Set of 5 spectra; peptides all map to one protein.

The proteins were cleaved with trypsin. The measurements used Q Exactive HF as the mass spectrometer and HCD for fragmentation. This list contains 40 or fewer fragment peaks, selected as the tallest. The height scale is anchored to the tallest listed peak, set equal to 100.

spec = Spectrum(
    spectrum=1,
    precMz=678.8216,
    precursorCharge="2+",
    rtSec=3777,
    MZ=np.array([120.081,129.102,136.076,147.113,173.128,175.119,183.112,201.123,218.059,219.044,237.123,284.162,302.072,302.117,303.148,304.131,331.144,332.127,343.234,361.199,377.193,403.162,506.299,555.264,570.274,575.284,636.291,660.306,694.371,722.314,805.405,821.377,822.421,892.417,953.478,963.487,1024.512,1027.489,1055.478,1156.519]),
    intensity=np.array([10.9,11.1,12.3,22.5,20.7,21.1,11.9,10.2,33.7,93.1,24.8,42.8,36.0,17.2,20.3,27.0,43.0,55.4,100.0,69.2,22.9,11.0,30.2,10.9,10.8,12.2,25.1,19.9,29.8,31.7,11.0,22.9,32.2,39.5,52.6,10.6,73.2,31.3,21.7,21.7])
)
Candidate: VTTYAVM[Oxidation]GVEDR [fairly confident, 90%]
Peak identities: 136.076 [imm Y], 173.128 [a2+], 175.119 [y1+], 183.112 [b2-H2O+], 201.123 [b2+], 284.162 [b3-H2O+], 304.131 [internal-VM[Oxidation]G], 575.284 [y5+], 722.314 [y6+], 821.377 [y7+], 892.417 [y8+], 1055.478 [y9+], 1156.519 [y10+]

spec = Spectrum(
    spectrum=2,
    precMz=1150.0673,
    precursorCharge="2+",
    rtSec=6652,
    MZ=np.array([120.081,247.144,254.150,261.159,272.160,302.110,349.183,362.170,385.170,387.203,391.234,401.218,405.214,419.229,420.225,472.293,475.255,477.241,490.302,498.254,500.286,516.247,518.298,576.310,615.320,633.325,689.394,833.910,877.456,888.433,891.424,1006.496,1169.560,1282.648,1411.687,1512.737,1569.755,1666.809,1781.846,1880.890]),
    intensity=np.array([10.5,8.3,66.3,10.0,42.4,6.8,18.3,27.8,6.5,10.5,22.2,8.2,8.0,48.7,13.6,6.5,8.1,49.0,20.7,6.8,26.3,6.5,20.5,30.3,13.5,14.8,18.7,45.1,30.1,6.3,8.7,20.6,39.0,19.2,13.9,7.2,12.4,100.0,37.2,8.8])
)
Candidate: GTIFVDPGTEIYEGMIVGASSR [confident, 99%]
Peak identities: 120.081 [imm F], 247.144 [internal-FV], 254.150 [b3-H2O+], 261.159 [internal-IF], 272.160 [b3+], 349.183 [y3+], 362.170 [internal-FVD], 385.170 [internal-PGTE], 391.234 [a4+], 401.218 [b4-H2O+], 419.229 [b4+], 420.225 [y4+], 475.255 [internal-IFVD], 477.241 [y5+], 490.302 [a5+], 498.254 [internal-PGTEI], 500.286 [b5-H2O+], 518.298 [b5+], 576.310 [y6+], 615.320 [b6-H2O+], 633.325 [b6+], 689.394 [y7+], 833.910 [y16++], 877.456 [y9+], 891.424 [y17++], 1006.496 [y10+], 1169.560 [y11+], 1282.648 [y12+], 1411.687 [y13+], 1512.737 [y14+], 1569.755 [y15+], 1666.809 [y16+], 1781.846 [y17+], 1880.890 [y18+]

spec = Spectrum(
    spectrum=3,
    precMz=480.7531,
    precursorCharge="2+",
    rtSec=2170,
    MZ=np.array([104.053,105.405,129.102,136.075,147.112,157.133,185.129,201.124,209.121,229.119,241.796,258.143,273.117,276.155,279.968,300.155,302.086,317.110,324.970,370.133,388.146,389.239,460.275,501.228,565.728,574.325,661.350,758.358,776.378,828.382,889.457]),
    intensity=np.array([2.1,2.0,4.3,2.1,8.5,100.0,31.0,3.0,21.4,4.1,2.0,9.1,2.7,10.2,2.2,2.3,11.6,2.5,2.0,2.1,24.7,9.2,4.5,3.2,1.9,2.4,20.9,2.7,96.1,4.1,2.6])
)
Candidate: ALDSNAIEK [confident, 99%]
Peak identities: 129.102 [y1-H2O+], 147.112 [y1+], 157.133 [a2+], 185.129 [b2+], 201.124 [internal-LD-CO], 229.119 [internal-LD], 258.143 [y2-H2O+], 273.117 [internal-SNA], 276.155 [y2+], 300.155 [b3+], 317.110 [internal-DSN], 388.146 [internal-DSNA], 389.239 [y3+], 460.275 [y4+], 501.228 [b5+], 574.325 [y5+], 661.350 [y6+], 758.358 [y7-H2O+], 776.378 [y7+], 889.457 [y8+]

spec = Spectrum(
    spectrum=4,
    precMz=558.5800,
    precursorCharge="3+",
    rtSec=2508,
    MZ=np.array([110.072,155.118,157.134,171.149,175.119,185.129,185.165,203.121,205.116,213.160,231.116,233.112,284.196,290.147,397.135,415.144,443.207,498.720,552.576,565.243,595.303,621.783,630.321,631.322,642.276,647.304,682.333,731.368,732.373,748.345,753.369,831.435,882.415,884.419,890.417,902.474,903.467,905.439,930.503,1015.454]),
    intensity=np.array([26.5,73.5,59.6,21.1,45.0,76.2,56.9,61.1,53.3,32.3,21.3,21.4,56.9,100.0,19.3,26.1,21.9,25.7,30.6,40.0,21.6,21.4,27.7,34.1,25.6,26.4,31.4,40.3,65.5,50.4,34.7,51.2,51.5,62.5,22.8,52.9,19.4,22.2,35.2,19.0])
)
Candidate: QSDTLDEHTEIDDR [confident, 99%]
Peak identities: 110.072 [imm H], 175.119 [y1+], 290.147 [y2+], 415.144 [b4-NH3+], 443.207 [y7++], 498.720 [y8-H2O++], 552.576 [prec-H2O+++], 565.243 [y9++], 621.783 [y10++], 642.276 [b6-H2O+], 647.304 [y5+], 748.345 [y6+]

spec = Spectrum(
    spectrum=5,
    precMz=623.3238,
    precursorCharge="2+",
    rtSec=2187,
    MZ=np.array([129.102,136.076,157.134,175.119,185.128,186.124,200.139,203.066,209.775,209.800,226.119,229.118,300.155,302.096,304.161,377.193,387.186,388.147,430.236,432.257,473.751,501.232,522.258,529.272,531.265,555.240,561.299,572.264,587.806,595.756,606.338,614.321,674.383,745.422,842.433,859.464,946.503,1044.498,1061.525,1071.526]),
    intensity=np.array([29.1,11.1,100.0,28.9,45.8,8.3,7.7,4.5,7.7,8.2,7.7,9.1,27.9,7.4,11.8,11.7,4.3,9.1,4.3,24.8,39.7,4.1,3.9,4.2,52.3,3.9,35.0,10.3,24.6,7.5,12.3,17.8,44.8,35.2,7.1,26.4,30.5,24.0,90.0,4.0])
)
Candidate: ALDSNAIEKER [confident, 99%]
Peak identities: 157.134 [a2+], 175.119 [y1+], 185.128 [b2+], 203.066 [internal-DS], 229.118 [internal-LD], 300.155 [b3+], 304.161 [y2+], 387.186 [b4+], 388.147 [internal-DSNA], 430.236 [y7++], 432.257 [y3+], 473.751 [y8++], 501.232 [b5+], 522.258 [y9-H2O++], 531.265 [y9++], 555.240 [b6-NH3+], 561.299 [y4+], 572.264 [b6+], 587.806 [y10++], 614.321 [prec-H2O++], 674.383 [y5+], 745.422 [y6+], 842.433 [y7-NH3+], 859.464 [y7+], 946.503 [y8+], 1044.498 [y9-NH3+], 1061.525 [y9+], 1071.526 [b10+]

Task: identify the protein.
Large ribosomal subunit assembly factor BipA (bipA, A0A3Q8CM46, Liquorilactobacillus hordei).

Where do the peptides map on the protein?
QSDTLDEHTEIDDR (30-43), ALDSNAIEK (44-52), ALDSNAIEKER (44-54), VTTYAVMGVEDR (500-511), GTIFVDPGTEIYEGMIVGASSR (512-533).

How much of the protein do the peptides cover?
A total of 59 of 615 residues (10%).